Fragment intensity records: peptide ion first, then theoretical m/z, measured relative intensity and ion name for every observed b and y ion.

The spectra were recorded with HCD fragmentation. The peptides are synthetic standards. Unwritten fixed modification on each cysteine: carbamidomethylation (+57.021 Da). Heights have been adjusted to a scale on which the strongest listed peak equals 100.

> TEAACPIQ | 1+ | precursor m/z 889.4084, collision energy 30
147.076, 35 [y1]
231.098, 8 [b2]
260.160, 14 [y2]
302.135, 28 [b3]
357.213, 100 [y3]
373.172, 26 [b4]
517.244, 34 [y4]
533.202, 10 [b5]
630.255, 3 [b6]
743.339, 5 [b7]

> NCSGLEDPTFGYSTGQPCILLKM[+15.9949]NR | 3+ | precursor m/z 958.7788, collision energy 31
175.119, 13 [y1]
275.081, 95 [b2]
289.162, 13 [y2]
362.113, 13 [b3]
419.134, 18 [b4]
436.197, 18 [y3]
532.218, 11 [b5]
564.292, 24 [y4]
580.818, 35 [y9(2+)]
661.261, 7 [b6]
677.376, 24 [y5]
723.881, 5 [y12(2+)]
767.397, 13 [y13(2+)]
776.288, 11 [b7]
790.460, 27 [y6]
848.929, 13 [y14(2+)]
877.440, 27 [y15(2+)]
903.544, 11 [y7]
950.974, 22 [y16(2+)]
1001.498, 13 [y17(2+)]
1050.024, 84 [y18(2+)]
1063.575, 7 [y8]
1107.538, 20 [y19(2+)]
1121.457, 4 [b10]
1160.628, 100 [y9]
1172.059, 9 [y20(2+)]
1257.112, 7 [y22(2+)]
1288.686, 5 [y10]
1300.628, 9 [y23(2+)]
1345.708, 22 [y11]
1446.756, 11 [y12]
1533.788, 15 [y13]
1753.872, 7 [y15]
1900.941, 4 [y16]

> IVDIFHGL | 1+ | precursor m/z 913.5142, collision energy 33
213.160, 6 [b2]
326.182, 100 [y3]
328.187, 63 [b3]
441.271, 22 [b4]
473.251, 28 [y4]
586.335, 9 [y5]
588.339, 10 [b5]
701.362, 10 [y6]
725.398, 23 [b6]
782.420, 13 [b7]
800.430, 7 [y7]

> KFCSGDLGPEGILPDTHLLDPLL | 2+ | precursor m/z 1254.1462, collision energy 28
342.239, 100 [y3]
457.266, 20 [y4]
695.282, 60 [b6]
808.366, 40 [b7]
865.387, 20 [b8]
912.933, 20 [b17(2+)]
921.540, 30 [y8]
969.475, 20 [b18(2+)]
1026.017, 20 [b19(2+)]
1083.530, 90 [b20(2+)]
1091.483, 20 [b10]
1133.620, 60 [y10]
1190.099, 20 [y22(2+)]
1261.588, 20 [b12]
1374.672, 30 [b13]

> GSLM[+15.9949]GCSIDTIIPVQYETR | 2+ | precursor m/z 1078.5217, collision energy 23
175.119, 1 [y1]
276.167, 2 [y2]
405.180, 2 [b4]
405.209, 2 [y3]
568.273, 6 [y4]
622.232, 3 [b6]
696.331, 7 [y5]
709.264, 1 [b7]
822.348, 5 [b8]
892.452, 100 [y7]
937.375, 4 [b9]
949.953, 2 [y16(2+)]
1005.536, 23 [y8]
1038.423, 3 [b10]
1118.620, 4 [y9]
1151.507, 10 [b11]
1219.668, 5 [y10]
1264.591, 25 [b12]
1334.695, 7 [y11]
1447.779, 1 [y12]
1534.811, 2 [y13]

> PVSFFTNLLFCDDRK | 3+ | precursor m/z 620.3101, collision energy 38
147.113, 3 [y1]
197.128, 25 [b2]
284.160, 18 [b3]
303.214, 33 [y2]
347.153, 6 [y5(2+)]
418.241, 41 [y3]
420.687, 9 [y6(2+)]
431.229, 17 [b4]
477.229, 4 [y7(2+)]
533.268, 17 [y4]
533.771, 1 [y8(2+)]
578.297, 12 [b5]
590.793, 2 [y9(2+)]
641.316, 3 [y10(2+)]
679.345, 6 [b6]
693.298, 51 [y5]
714.851, 2 [y11(2+)]
788.385, 1 [y12(2+)]
793.388, 14 [b7]
840.367, 100 [y6]
906.472, 6 [b8]
953.451, 49 [y7]
1066.535, 13 [y8]
1180.578, 13 [y9]
1281.626, 12 [y10]
1428.694, 5 [y11]

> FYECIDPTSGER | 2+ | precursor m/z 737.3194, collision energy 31
175.119, 7 [y1]
311.139, 22 [b2]
323.661, 2 [y6(2+)]
361.183, 3 [y3]
440.182, 8 [b3]
448.215, 4 [y4]
517.732, 1 [y9(2+)]
549.263, 3 [y5]
600.212, 3 [b4]
646.315, 100 [y6]
761.342, 33 [y7]
874.427, 16 [y8]
1034.457, 27 [y9]
1163.500, 25 [y10]
1326.563, 2 [y11]